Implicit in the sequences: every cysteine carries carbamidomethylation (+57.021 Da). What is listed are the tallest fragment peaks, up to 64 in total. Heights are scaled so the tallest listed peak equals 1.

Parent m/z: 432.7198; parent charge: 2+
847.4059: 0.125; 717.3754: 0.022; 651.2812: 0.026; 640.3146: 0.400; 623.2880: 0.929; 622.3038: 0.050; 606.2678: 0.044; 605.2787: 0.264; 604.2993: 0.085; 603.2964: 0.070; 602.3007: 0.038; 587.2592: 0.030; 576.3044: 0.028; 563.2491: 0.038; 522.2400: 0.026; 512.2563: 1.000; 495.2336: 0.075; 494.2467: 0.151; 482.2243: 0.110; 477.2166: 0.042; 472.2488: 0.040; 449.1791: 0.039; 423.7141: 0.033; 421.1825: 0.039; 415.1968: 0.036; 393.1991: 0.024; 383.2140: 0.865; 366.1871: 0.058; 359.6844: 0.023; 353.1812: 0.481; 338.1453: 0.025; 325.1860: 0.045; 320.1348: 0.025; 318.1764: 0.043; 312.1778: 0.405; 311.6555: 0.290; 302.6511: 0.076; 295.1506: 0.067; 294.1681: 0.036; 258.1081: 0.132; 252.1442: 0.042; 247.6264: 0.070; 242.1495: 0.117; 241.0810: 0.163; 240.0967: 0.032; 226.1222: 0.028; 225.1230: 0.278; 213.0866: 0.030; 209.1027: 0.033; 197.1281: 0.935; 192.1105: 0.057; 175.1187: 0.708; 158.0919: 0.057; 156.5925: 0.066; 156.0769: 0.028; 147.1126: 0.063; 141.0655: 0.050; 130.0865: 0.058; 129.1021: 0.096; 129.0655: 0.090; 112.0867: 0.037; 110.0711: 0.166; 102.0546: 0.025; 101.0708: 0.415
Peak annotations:
y1 +R 175.1187
y2 +H 312.1778
y3 +A 383.2140
y4 +E 512.2563
y5 +Q 640.3146
b2 +[Gln->pyro-Glu]-QL 225.1230
b3 +Q 353.1812
b4 +E 482.2243
y1-NH3 158.0919
y2-H2O 294.1681
y2-NH3 295.1506
y3-NH3 366.1871
y4-H2O 494.2467
y4-NH3 495.2336
y4-H2O^2+ 247.6264
y5-H2O 622.3038
y5-NH3 623.2880
y5-H2O^2+ 311.6555
a2 197.1281
a3 325.1860
parent-H2O^2+ 423.7141
int(AH) 209.1027
int(QE-H2O) 240.0967
int(LQ) 242.1495
int(QE) 258.1081
int(EAH-H2O) 320.1348
int(EAH) 338.1453
immonium Q 101.0708
immonium E 102.0546
immonium H 110.0711
immonium R-NH3 112.0867
Likeliest peptide: [Gln->pyro-Glu]-QLQEAHR
Match confidence: 99%
Mods: cyclisation to pyroglutamate on the N-terminus | Mass error: +0.1 ppm | Share of listed intensity explained: 81% | Bond coverage: 5 of 6 | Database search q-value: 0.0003 | Precursor neutral mass: 863.425 Da | Order not shown by the fragments: Q1-L2

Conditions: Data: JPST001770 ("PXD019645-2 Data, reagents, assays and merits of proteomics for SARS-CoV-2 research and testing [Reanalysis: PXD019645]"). Cleavage enzyme: trypsin. What were the spectra measured on? Orbitrap Fusion Lumos.